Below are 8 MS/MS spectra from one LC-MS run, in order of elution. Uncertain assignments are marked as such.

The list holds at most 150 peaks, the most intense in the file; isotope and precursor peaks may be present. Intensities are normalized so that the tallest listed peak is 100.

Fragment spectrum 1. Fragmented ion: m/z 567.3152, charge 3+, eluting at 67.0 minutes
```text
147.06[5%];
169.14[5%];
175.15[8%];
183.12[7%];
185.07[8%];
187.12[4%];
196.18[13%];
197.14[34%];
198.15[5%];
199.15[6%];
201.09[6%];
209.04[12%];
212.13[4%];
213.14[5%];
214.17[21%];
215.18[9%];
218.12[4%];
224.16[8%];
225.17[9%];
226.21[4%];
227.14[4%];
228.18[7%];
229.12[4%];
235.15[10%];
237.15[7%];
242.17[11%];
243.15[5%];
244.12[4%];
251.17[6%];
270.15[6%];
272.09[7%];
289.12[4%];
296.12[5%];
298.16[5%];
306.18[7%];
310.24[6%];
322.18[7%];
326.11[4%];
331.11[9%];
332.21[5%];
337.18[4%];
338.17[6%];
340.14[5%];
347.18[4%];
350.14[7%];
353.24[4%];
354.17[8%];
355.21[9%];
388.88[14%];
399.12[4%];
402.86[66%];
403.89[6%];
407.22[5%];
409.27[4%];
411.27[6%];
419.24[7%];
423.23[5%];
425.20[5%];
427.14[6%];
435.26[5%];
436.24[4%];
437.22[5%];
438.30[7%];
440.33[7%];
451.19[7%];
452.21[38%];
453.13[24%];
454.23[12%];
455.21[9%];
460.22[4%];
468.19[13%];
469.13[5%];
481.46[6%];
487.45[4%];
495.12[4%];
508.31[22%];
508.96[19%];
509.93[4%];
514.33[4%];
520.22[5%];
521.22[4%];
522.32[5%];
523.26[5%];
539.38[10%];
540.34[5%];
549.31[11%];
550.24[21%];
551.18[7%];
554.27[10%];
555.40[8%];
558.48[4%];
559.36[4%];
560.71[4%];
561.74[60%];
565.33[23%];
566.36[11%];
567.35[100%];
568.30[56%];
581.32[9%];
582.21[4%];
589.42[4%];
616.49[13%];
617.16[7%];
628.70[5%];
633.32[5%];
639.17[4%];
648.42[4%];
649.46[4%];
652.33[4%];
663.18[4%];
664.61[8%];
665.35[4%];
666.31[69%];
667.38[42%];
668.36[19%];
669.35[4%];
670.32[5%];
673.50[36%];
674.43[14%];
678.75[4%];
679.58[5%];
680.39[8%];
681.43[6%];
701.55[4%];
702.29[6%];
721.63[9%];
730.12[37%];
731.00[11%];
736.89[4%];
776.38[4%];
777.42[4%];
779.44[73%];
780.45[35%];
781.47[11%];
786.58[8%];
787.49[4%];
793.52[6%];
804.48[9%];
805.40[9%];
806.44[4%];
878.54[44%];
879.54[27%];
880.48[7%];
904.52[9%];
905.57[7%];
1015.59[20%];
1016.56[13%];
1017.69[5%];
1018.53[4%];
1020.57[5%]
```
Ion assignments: y6 = 779.44, y5 = 666.31, b7-H2O²⁺ = 402.86, y7 = 878.54, y3 = 452.21, y12²⁺ = 730.12, y11²⁺ = 673.50, y6 M+1 = 780.45, y7 M+1 = 879.54, y8²⁺ = 508.31, a2 = 214.17, y8 = 1015.59, y8 M+1 = 1016.56, b2 = 242.17, b5-H2O = 554.27, b3 = 355.21, b2-NH3 = 225.17, y1 = 175.15, y13²⁺ = 786.58, b2-H2O = 224.16, b3-NH3 = 338.17, b3-H2O = 337.18, y2 = 289.12
Top candidate: QLLNCLHVITLYNR [highly likely, 90%]

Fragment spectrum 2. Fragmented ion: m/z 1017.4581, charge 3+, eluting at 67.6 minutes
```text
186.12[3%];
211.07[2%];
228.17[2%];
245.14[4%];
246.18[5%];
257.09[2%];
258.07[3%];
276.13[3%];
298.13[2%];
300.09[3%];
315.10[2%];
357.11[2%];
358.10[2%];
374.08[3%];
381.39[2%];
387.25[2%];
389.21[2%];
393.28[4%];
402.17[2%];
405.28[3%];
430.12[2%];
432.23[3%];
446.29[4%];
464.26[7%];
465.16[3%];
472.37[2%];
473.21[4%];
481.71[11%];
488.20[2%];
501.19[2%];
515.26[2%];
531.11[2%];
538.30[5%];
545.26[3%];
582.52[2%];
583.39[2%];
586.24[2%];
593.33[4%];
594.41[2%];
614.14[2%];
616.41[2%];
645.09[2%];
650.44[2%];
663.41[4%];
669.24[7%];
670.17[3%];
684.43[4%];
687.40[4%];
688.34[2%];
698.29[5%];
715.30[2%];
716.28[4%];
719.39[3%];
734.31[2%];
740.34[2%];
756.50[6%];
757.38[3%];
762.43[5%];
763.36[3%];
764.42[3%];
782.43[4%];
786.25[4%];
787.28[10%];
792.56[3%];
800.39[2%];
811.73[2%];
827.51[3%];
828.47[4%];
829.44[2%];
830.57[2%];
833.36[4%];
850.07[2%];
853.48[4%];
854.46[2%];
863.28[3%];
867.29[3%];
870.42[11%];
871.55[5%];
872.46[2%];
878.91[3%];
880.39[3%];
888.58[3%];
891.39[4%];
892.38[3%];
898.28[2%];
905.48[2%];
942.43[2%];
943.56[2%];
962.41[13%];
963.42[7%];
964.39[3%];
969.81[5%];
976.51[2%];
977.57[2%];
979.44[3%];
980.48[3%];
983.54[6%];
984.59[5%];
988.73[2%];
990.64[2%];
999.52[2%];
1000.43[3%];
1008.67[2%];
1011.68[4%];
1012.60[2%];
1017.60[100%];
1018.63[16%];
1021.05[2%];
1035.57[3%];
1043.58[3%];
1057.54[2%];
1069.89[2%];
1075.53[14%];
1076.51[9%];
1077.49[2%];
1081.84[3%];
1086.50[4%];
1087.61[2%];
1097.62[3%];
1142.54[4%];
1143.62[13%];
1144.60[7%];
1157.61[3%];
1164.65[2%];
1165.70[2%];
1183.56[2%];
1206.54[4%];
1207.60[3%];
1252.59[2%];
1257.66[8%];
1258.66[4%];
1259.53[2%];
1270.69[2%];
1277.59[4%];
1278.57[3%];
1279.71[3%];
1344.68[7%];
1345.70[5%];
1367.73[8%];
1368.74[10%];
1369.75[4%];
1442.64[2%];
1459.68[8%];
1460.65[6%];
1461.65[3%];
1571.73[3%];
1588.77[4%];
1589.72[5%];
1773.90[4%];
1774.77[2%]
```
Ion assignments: b9 = 1075.53, b8 = 962.41, y10 = 1143.62, y7 = 870.42, b8²⁺ = 481.71, b9 M+1 = 1076.51, y11 = 1257.66, y13 = 1459.68, y10 M+1 = 1144.60, b8 M+1 = 963.42, y12 = 1344.68, y4 = 464.26, y8 = 983.54, y6 = 756.50, y13 M+1 = 1460.65, b6 = 762.43, b9²⁺ = 538.30, y12 M+1 = 1345.70, y2 = 246.18, y7 M+1 = 871.55, b10 = 1206.54, y11 M+1 = 1258.66, y9 = 1086.50, y5 = 593.33, y3 = 393.28, b7 = 891.39, y16 = 1773.90, b11 = 1277.59, y14 = 1588.77, precursor-H2O³⁺ = 1011.68, y7-NH3 = 853.48, b11 M+1 = 1278.57, y6 M+1 = 757.38, b10 M+1 = 1207.60, b6 M+1 = 763.36, b7 M+1 = 892.38, y4 M+1 = 465.16, b2 = 276.13, b16-H2O²⁺ = 888.58, b3 = 405.28, b9-H2O = 1057.54, y9 M+1 = 1087.61, y7-NH3 M+1 = 854.46, y2-H2O = 228.17, y16 M+1 = 1774.77, y18²⁺ = 988.73
Top candidate: M[+15.9949]KEEEVEALMAGQEDSNGCINYEAFVK [highly likely, 90%]

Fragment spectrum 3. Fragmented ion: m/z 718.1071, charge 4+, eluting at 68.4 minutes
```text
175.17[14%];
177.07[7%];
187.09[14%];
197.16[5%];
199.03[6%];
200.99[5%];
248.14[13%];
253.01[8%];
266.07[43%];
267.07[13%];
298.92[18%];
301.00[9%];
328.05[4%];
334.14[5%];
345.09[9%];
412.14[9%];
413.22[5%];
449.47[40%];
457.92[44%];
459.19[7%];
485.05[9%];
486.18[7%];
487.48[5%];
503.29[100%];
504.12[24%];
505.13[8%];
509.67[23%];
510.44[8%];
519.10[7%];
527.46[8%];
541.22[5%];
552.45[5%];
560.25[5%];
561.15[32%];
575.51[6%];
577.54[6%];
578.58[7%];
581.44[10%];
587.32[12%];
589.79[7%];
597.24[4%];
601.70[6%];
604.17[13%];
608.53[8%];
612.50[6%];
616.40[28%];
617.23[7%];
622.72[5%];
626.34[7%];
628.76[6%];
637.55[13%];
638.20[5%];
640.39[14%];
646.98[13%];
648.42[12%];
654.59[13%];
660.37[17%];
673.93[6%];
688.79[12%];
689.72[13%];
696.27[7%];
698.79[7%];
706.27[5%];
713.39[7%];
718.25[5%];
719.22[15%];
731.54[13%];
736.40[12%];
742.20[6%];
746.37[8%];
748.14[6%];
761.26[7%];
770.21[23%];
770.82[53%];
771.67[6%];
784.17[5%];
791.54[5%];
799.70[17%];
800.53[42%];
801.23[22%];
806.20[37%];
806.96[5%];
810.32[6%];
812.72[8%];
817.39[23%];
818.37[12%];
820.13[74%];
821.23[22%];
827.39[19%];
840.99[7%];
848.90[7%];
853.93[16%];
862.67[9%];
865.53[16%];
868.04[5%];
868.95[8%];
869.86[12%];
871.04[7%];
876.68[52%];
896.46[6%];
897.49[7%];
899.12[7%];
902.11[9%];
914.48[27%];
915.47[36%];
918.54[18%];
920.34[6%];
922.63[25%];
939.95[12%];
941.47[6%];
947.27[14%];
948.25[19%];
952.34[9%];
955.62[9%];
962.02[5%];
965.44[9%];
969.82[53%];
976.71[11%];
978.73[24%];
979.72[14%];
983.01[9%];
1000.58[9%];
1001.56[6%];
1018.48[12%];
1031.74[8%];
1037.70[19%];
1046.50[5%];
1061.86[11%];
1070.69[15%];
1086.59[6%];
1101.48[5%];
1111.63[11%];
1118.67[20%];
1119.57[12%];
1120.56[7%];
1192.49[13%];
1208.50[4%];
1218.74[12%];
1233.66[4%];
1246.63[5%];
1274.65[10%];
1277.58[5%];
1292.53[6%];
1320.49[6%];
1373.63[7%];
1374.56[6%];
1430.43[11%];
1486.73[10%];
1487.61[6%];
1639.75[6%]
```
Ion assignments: y5 = 503.29, b14²⁺ = 820.13, b13²⁺ = 770.82, b15²⁺ = 876.68, y9²⁺ = 457.92, b3 = 266.07, y6 = 616.40, y9 = 914.48, y5 M+1 = 504.12, b17²⁺ = 978.73, y8 = 817.39, y11 or b20-H2O²⁺ = 1118.67, b7 = 827.39, b11²⁺ = 660.37, b19²⁺ = 1070.69, y1 = 175.17, b3-H2O = 248.14, b12²⁺ = 688.79, y8 M+1 = 818.37, y3 or b4-H2O = 345.09, y23³⁺ = 868.95, y7-NH3 = 713.39, y6 M+1 = 617.23, y9-NH3 = 897.49, b8 = 941.47, y9-H2O = 896.46, y11-NH3 = 1101.48
Top candidate: AGHPFMWNQHLGYVLTCPSNLGTGLR [highly likely, 90%]

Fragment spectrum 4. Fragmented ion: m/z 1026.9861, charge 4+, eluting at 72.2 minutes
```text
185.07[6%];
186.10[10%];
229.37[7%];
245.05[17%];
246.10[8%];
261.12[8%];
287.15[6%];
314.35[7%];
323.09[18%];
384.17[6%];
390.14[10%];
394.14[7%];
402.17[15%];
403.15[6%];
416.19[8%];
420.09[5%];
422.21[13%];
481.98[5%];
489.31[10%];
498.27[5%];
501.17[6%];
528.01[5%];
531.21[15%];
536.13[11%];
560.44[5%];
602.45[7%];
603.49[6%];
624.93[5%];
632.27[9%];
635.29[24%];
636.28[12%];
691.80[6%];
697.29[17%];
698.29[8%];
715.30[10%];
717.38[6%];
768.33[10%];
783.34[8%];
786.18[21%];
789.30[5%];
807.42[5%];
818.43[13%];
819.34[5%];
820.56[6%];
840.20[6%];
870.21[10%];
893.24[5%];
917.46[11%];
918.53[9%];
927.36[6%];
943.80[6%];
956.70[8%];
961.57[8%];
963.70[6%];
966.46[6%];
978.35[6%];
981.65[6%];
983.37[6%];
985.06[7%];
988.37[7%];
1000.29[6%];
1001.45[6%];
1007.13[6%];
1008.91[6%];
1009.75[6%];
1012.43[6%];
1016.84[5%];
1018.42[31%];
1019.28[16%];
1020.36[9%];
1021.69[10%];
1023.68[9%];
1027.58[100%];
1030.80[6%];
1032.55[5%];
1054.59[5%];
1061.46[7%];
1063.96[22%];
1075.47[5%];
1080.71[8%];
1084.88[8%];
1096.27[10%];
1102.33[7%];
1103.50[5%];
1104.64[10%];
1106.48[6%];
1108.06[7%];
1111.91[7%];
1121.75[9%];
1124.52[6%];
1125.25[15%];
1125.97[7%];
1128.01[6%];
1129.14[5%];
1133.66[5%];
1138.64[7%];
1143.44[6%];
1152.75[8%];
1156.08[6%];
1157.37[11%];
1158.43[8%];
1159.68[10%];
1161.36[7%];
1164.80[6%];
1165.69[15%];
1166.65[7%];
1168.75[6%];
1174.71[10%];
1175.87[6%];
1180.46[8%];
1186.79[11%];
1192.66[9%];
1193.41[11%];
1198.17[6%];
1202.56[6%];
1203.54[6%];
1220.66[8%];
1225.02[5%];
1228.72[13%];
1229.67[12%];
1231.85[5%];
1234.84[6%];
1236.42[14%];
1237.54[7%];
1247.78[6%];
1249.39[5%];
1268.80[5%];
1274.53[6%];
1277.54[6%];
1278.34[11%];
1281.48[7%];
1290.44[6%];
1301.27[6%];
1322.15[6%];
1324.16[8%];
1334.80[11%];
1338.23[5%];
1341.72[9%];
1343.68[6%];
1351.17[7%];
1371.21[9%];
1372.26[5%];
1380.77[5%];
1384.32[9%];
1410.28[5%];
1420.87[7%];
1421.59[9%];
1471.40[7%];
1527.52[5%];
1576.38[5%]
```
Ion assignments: none
Top candidate: no reliable match

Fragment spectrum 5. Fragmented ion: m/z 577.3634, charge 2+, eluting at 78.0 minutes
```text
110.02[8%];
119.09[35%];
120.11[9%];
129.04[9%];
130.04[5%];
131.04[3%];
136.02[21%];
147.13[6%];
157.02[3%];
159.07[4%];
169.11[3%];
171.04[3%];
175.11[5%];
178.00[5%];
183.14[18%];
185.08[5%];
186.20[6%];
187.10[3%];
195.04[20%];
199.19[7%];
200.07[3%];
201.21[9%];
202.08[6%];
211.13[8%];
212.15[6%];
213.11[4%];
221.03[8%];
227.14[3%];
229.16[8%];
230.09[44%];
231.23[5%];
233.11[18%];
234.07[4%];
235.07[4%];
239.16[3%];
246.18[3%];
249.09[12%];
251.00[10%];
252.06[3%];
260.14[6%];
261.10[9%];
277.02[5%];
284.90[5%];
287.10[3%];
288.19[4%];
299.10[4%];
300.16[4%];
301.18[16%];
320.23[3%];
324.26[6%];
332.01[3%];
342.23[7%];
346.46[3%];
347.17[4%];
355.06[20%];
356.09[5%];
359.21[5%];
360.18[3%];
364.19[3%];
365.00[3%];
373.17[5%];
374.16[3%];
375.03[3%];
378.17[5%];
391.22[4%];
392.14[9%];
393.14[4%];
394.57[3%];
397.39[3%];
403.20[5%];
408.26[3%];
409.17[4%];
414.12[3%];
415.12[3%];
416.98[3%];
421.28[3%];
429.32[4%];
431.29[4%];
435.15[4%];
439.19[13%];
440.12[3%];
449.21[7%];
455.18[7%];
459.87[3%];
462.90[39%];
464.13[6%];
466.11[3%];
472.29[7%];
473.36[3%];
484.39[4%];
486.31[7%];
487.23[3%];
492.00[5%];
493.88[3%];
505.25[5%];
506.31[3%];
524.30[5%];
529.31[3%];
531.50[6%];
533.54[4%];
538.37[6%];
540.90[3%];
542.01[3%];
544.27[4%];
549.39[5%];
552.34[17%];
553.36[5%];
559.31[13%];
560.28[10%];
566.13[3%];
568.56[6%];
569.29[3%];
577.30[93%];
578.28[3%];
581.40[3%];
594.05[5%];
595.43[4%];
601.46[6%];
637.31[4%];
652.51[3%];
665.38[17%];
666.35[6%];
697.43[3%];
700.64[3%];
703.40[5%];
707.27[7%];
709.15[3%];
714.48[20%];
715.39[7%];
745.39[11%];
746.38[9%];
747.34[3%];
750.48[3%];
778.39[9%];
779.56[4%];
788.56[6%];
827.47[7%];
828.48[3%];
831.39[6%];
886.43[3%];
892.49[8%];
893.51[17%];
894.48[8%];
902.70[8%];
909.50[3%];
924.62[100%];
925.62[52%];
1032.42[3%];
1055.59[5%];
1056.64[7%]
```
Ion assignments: y8 = 924.62, y8 M+1 = 925.62, b2 = 230.09, y8²⁺ = 462.90, y6 = 714.48, y5²⁺ = 301.18, y1-H2O = 129.04, y6 M+1 = 715.39, y4 = 486.31, y5 = 601.46, y1 = 147.13, y2 = 260.14, y4 M+1 = 487.23
Top candidate: TQPILDILLK [almost certain, 98%]

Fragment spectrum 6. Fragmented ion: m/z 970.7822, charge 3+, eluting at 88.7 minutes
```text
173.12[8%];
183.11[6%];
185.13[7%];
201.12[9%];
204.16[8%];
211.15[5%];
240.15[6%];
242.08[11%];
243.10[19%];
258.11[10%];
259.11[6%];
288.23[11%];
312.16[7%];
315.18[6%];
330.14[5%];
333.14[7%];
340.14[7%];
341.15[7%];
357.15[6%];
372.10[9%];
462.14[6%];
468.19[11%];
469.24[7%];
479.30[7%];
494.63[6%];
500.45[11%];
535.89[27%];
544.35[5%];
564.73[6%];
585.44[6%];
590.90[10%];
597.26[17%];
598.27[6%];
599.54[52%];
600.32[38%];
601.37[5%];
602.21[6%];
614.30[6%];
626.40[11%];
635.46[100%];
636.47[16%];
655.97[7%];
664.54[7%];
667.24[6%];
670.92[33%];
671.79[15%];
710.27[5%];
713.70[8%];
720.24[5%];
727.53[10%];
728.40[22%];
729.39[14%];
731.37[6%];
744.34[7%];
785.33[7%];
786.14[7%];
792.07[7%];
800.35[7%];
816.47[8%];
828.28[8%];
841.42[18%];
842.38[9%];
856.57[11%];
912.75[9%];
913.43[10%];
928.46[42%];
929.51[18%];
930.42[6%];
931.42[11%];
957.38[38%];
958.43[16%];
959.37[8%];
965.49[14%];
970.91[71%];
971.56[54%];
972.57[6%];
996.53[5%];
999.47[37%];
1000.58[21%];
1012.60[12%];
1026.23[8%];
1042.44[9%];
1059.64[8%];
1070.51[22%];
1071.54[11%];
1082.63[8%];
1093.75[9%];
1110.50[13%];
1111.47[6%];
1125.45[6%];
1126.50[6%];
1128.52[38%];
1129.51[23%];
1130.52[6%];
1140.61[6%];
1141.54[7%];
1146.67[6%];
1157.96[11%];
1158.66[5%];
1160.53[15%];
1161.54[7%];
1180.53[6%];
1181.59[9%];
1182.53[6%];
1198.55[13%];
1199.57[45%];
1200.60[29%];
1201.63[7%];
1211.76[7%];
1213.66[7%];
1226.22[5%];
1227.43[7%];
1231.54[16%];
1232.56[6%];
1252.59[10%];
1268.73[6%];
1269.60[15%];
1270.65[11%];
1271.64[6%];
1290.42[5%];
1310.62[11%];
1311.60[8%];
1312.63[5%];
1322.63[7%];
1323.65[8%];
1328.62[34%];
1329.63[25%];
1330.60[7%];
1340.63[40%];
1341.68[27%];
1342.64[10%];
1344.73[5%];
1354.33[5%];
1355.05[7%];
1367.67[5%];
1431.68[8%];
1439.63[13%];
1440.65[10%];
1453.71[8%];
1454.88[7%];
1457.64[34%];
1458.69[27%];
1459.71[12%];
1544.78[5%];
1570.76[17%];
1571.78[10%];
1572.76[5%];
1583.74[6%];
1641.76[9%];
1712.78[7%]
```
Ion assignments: b11²⁺ = 635.46, y11 = 1199.57, y8 = 928.46, b12 = 1340.63, b8 = 957.38, y10 = 1128.52, y9 = 999.47, y13 = 1457.64, y12 = 1328.62, b12²⁺ = 670.92, y11 M+1 = 1200.60, b12 M+1 = 1341.68, y13 M+1 = 1458.69, b9²⁺ = 535.89, y12 M+1 = 1329.63, y10 M+1 = 1129.51, b9 = 1070.51, y6 = 728.40, y9 M+1 = 1000.58, y8 M+1 = 929.51, y7 = 841.42, b5 = 597.26, y14 = 1570.76, b8 M+1 = 958.43, b11 = 1269.60, y10-H2O = 1110.50, y13-H2O = 1439.63, b10 = 1198.55, b4 = 468.19, b11 M+1 = 1270.65, y9²⁺ = 500.45, y21²⁺ = 1157.96, b15²⁺ = 856.57, y12-H2O = 1310.62, b9 M+1 = 1071.54, y13-H2O M+1 = 1440.65, b11-NH3 = 1252.59, y14 M+1 = 1571.78, b13²⁺ = 727.53, y15 = 1641.76, y11-H2O or b10-NH3 = 1181.59, y7 M+1 = 842.38, y19²⁺ or a9 = 1042.44, y20²⁺ = 1093.75, y2 = 204.16, b7 = 828.28, b12-NH3 = 1323.65, b13 = 1453.71, b12-H2O = 1322.63, y3 = 333.14, a7 = 800.35, b13 M+1 = 1454.88, y16 = 1712.78, a3 = 312.16, b14²⁺ = 792.07, b8²⁺ = 479.30, b3 = 340.14, y4 = 462.14, b5 M+1 = 598.27, a2 = 183.11, b10-H2O = 1180.53, y3-H2O = 315.18, b2 = 211.15, b24²⁺ = 1354.33
Top candidate: [-17.0265]-QVEQEKCELQAALEEAEASLEHEEGK [about even, 45%]; or [-17.0265]-QVEQEKCEIQAALEEAEASLEHEEGK [about even, 45%]

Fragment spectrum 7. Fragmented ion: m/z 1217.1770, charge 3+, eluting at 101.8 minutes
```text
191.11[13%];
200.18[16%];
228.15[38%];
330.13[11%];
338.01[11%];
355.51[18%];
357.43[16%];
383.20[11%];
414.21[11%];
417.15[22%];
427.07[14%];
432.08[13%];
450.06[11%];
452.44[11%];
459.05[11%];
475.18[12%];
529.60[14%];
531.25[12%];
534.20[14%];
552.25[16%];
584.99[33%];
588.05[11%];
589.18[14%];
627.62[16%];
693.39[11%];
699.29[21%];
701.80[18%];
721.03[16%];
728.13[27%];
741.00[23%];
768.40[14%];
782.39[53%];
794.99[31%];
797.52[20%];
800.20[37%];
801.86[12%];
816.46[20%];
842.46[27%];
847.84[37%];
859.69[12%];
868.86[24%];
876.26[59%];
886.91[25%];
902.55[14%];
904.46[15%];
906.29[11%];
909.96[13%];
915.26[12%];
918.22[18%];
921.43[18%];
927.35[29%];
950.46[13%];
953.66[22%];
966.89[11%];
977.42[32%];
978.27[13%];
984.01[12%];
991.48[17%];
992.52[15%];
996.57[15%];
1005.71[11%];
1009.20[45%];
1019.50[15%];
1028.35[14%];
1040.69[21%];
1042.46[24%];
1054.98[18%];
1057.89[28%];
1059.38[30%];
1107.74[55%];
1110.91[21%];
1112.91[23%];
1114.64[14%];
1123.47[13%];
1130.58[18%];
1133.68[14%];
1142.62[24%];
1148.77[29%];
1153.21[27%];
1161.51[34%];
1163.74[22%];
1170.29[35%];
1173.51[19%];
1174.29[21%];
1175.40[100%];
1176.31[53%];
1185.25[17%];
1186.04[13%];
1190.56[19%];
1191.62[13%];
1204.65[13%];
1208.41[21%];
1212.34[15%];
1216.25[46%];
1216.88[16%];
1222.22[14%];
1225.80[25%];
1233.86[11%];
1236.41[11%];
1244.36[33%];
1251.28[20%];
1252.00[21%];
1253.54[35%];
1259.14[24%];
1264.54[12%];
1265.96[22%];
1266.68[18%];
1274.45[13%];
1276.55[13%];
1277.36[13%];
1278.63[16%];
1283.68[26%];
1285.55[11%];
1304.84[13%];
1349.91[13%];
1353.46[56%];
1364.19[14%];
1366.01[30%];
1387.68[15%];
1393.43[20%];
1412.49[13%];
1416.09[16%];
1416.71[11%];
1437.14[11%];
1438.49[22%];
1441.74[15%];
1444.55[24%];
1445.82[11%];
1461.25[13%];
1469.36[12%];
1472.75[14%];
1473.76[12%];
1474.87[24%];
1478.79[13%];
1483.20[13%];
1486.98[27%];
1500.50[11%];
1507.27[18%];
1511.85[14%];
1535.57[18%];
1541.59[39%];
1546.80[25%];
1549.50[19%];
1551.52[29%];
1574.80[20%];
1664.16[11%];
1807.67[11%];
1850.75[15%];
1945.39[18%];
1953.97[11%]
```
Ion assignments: none
Top candidate: unassigned

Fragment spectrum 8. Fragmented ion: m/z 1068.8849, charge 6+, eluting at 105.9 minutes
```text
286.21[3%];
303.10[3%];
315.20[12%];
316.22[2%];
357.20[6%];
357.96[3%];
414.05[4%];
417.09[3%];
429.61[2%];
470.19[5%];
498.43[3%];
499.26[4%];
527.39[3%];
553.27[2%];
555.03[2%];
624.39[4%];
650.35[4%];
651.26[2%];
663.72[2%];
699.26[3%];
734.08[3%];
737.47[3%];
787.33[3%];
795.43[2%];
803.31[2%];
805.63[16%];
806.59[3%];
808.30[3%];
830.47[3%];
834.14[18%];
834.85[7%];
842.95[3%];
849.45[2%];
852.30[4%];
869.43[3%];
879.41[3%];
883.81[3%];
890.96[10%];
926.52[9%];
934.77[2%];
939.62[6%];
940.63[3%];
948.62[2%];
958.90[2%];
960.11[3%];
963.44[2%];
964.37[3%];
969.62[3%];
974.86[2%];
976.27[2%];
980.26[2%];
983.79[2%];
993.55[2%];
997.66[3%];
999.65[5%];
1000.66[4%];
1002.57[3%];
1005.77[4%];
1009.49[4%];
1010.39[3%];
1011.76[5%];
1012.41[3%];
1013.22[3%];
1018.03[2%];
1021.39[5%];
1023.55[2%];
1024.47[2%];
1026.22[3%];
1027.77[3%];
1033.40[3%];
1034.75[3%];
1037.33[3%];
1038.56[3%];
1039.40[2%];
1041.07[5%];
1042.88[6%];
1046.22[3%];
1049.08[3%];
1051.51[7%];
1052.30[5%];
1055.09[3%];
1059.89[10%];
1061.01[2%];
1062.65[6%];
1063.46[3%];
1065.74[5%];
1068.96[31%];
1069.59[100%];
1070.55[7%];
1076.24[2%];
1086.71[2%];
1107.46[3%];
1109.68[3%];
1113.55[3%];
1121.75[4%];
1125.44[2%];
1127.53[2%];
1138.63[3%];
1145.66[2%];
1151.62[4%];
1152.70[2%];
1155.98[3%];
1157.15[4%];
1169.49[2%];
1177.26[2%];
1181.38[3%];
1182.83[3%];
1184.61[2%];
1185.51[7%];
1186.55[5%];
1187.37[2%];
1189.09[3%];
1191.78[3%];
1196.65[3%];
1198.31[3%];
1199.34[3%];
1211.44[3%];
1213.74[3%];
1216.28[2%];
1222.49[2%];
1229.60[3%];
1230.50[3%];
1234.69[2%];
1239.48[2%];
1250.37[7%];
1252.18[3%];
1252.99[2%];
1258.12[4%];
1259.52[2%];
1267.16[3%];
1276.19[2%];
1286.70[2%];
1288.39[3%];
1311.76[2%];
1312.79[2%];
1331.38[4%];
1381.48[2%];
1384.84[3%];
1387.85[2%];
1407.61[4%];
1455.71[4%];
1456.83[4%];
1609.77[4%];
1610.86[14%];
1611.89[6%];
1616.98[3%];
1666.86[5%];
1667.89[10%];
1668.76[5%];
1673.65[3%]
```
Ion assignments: none
Top candidate: unknown

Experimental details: Taxonomy: Homo sapiens. Sample details: material: skeletal muscle biopsy; clinical group: healthy (no neuromuscular disorder); extract: whole tissue protein lysate, tryptic digest. Digest: trypsin. Mass spectrometer Orbitrap Fusion Lumos, fragmentation HCD. The fragment scans are low resolution (about ±0.5 m/z).